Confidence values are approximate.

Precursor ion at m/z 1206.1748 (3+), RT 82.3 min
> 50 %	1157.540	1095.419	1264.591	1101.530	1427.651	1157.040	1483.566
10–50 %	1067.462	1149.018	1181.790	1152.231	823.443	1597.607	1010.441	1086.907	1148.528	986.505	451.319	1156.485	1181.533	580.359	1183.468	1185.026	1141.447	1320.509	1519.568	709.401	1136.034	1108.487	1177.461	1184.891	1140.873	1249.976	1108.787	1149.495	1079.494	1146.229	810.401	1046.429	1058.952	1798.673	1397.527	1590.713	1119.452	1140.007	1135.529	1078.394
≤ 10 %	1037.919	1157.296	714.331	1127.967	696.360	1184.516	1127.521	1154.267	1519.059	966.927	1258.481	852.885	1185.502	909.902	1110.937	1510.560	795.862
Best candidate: [+304.2071]-NYNNS[+79.9663]NDNYNSNNNYYYDYNEEK[+304.2071] (0.98)
Modifications: a TMTpro tag on the N-terminus, phosphorylation on S5 and a TMTpro tag on K23
Chemical formula: C140[13C]14H213N36[15N]4O59P
Calculated monoisotopic mass: 3615.4985 Da
Explained intensity: 42%
Bond coverage: 17 of 22
Species: Plasmodium falciparum
Labelled peaks:
ion	m/z
y1	451.32
y2	580.36
b3	696.36
y3	709.40
y8^2+	714.33
y9^2+	795.86
b4	810.40
y4	823.44
y10^2+	852.89
y11^2+	909.90
y12^2+	966.93
y5	986.51
y13^2+	1010.44
y14-NH3^2+	1058.95
y14^2+	1067.46
y6	1101.53
b7-H3PO4	1108.49
y7	1264.59
b8	1320.51
y8	1427.65
b9	1483.57
y9	1590.71
b10	1597.61
b12	1798.67

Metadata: The sample is from Plasmodium falciparum 3D7. Experimental condition: strain: 3D7; material: schizonts; treatment: compound 2 for 2 h then washout for 15 min; extract: phosphopeptides (SMOAC TiO2 and Fe-NTA), high pH reversed-phase fraction; tmt mix: PKG-GFP control, pkg T695A and pkg T695E lines (rapamycin treated), 3 biological x 2 technical replicates; fraction: 4. Cleavage enzyme: trypsin. Run on Orbitrap Eclipse, fragmented with CID.